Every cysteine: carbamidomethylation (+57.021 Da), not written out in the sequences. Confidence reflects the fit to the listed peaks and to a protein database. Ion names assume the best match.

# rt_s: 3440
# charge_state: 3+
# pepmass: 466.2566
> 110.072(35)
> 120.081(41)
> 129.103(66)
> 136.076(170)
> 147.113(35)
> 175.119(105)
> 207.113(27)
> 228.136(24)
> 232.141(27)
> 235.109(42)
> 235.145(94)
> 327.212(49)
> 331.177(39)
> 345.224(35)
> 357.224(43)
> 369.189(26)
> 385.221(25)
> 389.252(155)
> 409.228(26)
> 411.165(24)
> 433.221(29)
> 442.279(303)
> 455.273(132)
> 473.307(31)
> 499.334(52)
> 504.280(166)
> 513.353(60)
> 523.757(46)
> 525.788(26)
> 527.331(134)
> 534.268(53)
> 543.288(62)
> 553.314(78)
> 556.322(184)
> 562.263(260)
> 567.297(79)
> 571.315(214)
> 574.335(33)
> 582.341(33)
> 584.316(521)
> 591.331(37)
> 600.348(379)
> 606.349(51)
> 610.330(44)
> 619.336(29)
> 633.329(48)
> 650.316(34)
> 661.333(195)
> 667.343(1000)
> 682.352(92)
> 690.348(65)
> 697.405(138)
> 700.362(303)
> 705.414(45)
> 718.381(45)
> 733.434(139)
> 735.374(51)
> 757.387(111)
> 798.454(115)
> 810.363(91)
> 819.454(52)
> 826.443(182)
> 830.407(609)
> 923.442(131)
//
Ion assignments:
175.119: y1 +R
232.141: y2 +G
345.224: y3 +L
442.279: y4 +P
571.315: y5 +E
700.362: y6 +E
327.212: b3 +RVA
455.273: b4 +Q
584.316: b5 +E
697.405: b6 +L
826.443: b7 +E
553.314: y5-H2O
682.352: y6-H2O
556.322: a5
Sequence: RVAQELEEPLGR (confidence 99%)
Molecular formula: C59H101N19O20
Mass error: +0.7 ppm
Share of listed intensity explained: 31%
Bond coverage: 9 of 11
Neutral mass: 1395.748 Da
Residues the ladder does not order: R1-A3

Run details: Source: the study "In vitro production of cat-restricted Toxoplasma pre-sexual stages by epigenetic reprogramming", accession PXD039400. The study's record names Homo sapiens and Toxoplasma gondii RH. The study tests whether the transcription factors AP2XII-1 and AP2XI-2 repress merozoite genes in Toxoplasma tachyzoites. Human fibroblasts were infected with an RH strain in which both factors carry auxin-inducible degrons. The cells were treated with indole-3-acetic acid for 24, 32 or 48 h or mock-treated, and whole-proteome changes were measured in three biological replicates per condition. Conditions of this sample: strain: RH AP2XII-1 mAID / AP2XI-2 mAID; material: infected human foreskin fibroblast cells; genotype: AP2XII-1 and AP2XI-2 conditional double knockdown (auxin-inducible degron); treatment: indole-3-acetic acid (AP2 depletion); time: 48 h; medium: DMEM with 10% fetal bovine serum. The digestion used trypsin. The peptides were measured on Q Exactive HF.